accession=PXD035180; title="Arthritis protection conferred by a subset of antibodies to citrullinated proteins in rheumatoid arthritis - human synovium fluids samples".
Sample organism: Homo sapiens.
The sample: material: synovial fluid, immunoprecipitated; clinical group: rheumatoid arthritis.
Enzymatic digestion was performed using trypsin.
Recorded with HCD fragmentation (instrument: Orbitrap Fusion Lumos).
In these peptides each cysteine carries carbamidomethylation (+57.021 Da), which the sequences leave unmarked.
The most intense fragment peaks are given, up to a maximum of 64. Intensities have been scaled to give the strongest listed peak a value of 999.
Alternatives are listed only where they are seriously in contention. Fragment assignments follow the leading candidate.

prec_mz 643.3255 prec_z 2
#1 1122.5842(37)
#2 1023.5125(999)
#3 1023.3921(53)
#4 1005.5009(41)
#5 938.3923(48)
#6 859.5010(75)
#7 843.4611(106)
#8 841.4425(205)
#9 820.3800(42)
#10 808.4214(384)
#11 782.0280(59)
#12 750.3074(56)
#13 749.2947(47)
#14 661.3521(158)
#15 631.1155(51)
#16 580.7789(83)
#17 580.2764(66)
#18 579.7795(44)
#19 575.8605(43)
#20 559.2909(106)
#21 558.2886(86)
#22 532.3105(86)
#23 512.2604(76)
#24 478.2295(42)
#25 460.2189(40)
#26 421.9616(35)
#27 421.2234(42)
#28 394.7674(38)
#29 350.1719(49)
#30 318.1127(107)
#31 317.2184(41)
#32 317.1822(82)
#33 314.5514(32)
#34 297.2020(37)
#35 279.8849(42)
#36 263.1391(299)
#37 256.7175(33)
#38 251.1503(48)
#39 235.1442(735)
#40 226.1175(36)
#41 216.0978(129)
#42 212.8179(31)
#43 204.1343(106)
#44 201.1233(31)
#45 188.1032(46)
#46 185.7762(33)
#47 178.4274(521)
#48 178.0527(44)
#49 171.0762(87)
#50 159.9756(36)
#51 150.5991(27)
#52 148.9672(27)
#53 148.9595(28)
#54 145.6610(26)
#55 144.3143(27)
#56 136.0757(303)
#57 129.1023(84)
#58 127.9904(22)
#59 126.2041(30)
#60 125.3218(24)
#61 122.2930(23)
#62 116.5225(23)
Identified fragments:
ion	m/z
y2 +GK	204.13
y3 +L	317.22
y6 +GSA	532.31
y7 +E	661.35
y8 +F	808.42
y10 +SQ	1023.51
y10²⁺	512.26
y11 +V	1122.58
b2 +YV	263.14
b3 +S	350.17
b4 +Q	478.23
y1-H2O	129.10
y10-H2O	1005.50
b4-H2O	460.22
a2	235.14
int. SQ-CO	188.10
int. SQ	216.10
imm(Y)	136.08
Putative IDs:
1) YVSQFEGSALGK | 99%
PTMs: none
Chemical formula: C58H88N14O19
Calculated monoisotopic mass: 1284.6350 Da
Precursor error: +1.1 ppm
Bond coverage: 8 of 11
Species: Homo sapiens
Observed mass: 1284.636 Da
Termini: one end was not made by the enzyme